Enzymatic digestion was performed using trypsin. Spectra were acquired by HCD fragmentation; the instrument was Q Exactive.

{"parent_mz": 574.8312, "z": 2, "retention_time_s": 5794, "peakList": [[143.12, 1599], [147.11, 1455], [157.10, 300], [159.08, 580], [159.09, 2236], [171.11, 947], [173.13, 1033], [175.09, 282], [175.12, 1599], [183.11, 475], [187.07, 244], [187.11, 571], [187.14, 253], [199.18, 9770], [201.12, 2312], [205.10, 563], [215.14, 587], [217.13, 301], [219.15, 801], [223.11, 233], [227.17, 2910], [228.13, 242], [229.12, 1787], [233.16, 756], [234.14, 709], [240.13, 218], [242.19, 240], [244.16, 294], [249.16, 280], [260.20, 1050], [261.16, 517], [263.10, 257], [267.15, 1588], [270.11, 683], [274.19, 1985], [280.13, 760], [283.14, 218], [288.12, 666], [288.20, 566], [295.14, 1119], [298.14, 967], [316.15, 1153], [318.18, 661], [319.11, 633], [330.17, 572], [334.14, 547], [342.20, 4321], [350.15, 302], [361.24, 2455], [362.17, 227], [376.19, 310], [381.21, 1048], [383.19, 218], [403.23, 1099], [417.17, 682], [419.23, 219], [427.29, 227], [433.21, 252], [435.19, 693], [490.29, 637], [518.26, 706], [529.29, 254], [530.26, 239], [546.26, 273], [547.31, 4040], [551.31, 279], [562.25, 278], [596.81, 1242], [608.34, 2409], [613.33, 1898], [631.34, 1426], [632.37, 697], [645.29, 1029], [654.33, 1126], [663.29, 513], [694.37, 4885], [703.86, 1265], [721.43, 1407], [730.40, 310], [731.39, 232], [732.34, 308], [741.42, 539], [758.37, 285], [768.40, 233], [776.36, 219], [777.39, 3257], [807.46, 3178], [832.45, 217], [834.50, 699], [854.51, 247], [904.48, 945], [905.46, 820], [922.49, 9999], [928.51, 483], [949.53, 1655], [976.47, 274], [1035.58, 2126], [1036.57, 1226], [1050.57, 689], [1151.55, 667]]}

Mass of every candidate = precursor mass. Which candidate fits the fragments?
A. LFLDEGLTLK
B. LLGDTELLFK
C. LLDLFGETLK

Final answer: C, LLDLFGETLK. Matched b and y ion counts: 5 for A, 4 for B and 11 for C.

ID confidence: confident
What each peak is: 147.11: y1 +K; 260.20: y2 +L; 361.24: y3 +T; 490.29: y4 +E; 547.31: y5 +G; 694.37: y6 +F; 807.46: y7 +L; 922.49: y8 +D; 1035.58: y9 +L; 227.17: b2 +LL; 342.20: b3 +D; 242.19: y2-H2O; 529.29: y5-H2O; 904.48: y8-H2O; 905.46: y8-NH3; 199.18: a2; 159.08: internal GE-CO; 187.07: internal GE; 187.14: internal TL-CO; 201.12: internal LD-CO; 205.10: internal FG; 215.14: internal TL; 229.12: internal LD; 233.16: internal LF-CO; 261.16: internal LF; 270.11: internal GET-H2O; 288.12: internal GET; 318.18: internal LFG; 334.14: internal FGE; 376.19: internal DLF; 433.21: internal DLFG; 435.19: internal FGET